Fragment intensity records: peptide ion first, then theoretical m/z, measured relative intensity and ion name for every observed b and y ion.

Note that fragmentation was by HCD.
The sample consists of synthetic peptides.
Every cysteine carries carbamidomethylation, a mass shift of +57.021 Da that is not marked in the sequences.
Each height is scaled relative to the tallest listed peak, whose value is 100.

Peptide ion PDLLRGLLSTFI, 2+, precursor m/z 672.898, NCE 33
-----
132.102 27 (y1)
213.087 30 (b2)
279.170 100 (y2)
326.171 15 (b3)
326.692 1 (b6(2+))
380.218 4 (y3)
383.235 22 (b7(2+))
439.255 3 (b4)
439.777 33 (b8(2+))
467.250 1 (y4)
483.293 15 (b9(2+))
533.816 7 (b10(2+))
580.334 1 (y5)
595.356 12 (b5)
607.351 2 (b11(2+))
652.378 5 (b6)
765.462 30 (b7)
878.546 42 (b8)
906.541 5 (y8)
965.578 24 (b9)
1019.625 7 (y9)
1066.625 57 (b10)
1132.709 6 (y10)
1213.694 12 (b11)
1247.736 6 (y11)
-----

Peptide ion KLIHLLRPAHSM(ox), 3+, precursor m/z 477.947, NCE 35
-----
166.053 53 (y1)
242.186 12 (b2)
253.085 68 (y2)
355.270 11 (b3)
390.144 11 (y3)
437.803 5 (b7(2+))
470.755 11 (y8(2+))
492.329 7 (b4)
521.848 9 (b9(2+))
539.285 100 (y9(2+))
558.234 16 (y5)
590.377 21 (b10(2+))
595.827 54 (y10(2+))
605.413 4 (b5)
633.893 5 (b11(2+))
652.369 37 (y11(2+))
714.335 7 (y6)
827.419 19 (y7)
940.503 21 (y8)
1077.562 4 (y9)
-----

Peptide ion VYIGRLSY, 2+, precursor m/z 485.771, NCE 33
-----
182.081 4 (y1)
263.139 18 (b2)
269.113 2 (y2)
354.706 1 (y6(2+))
538.298 2 (y4)
589.346 2 (b5)
595.320 43 (y5)
708.404 100 (y6)
789.462 1 (b7)
871.467 27 (y7)
-----

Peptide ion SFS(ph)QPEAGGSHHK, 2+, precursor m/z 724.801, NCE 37
-----
147.113 5 (y1)
235.108 3 (b2)
284.172 15 (y2)
402.106 5 (b3)
421.231 5 (y3)
460.223 9 (y9(2+))
508.263 2 (y4)
565.284 3 (y5)
622.306 15 (y6)
693.343 19 (y7)
822.385 9 (y8)
919.438 100 (y9)
-----

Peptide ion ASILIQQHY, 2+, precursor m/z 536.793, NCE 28
-----
159.076 10 (b2)
182.081 1 (y1)
272.160 29 (b3)
319.140 32 (y2)
344.674 3 (y5(2+))
385.245 27 (b4)
401.216 7 (y6(2+))
447.199 13 (y3)
457.758 11 (y7(2+))
498.329 3 (b5)
501.274 1 (y8(2+))
575.257 36 (y4)
688.341 100 (y5)
801.425 87 (y6)
914.509 14 (y7)
1001.541 3 (y8)
-----

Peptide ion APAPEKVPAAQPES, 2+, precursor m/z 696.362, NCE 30
-----
169.097 15 (b2)
235.092 4 (y2)
240.134 12 (b3)
332.145 100 (y3)
460.204 2 (y4)
466.230 1 (b5)
466.764 1 (b10(2+))
530.793 7 (b11(2+))
576.798 4 (y11(2+))
579.319 2 (b12(2+))
594.325 3 (b6)
643.841 2 (b13(2+))
693.393 12 (b7)
699.331 6 (y7)
861.483 2 (b9)
932.520 5 (b10)
1060.579 31 (b11)
1152.589 5 (y11)
1223.627 2 (y12)
-----

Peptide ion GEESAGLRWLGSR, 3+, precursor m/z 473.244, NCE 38
-----
175.119 38 (y1)
187.071 42 (b2)
262.151 2 (y2)
319.172 27 (y3)
387.722 8 (y6(2+))
432.257 18 (y4)
444.264 5 (y7(2+))
472.775 55 (y8(2+))
508.293 45 (y9(2+))
551.809 92 (y10(2+))
616.331 100 (y11(2+))
618.336 32 (y5)
800.390 2 (b8)
-----

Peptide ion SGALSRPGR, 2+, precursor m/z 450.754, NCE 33
-----
145.061 74 (b2)
175.119 97 (y1)
216.098 100 (b3)
329.193 94 (y3)
343.209 13 (y6(2+))
378.727 21 (y7(2+))
407.238 23 (y8(2+))
416.214 13 (b5)
485.294 6 (y4)
572.326 48 (y5)
685.410 8 (y6)
726.389 24 (b8)
-----